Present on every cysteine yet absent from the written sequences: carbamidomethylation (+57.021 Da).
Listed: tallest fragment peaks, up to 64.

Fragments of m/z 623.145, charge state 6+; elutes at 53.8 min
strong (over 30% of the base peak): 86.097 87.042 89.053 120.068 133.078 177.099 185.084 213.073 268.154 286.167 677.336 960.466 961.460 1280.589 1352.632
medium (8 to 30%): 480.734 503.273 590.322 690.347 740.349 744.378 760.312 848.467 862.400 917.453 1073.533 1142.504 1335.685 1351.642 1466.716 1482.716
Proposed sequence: VSVVFQSFGFVPIETPHLEYAEALLPDASSDIQK [60%]
Precursor neutral mass: 3732.826 Da
Fragment matches:
immonium L/I: 86.097
y9^2: 480.734
y4: 503.273
y5: 590.322
y6: 677.336
y9: 960.466
y10: 1073.533

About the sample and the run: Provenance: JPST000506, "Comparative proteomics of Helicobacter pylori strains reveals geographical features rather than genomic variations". The sample: organism: Helicobacter pylori. Digestion was done with trypsin.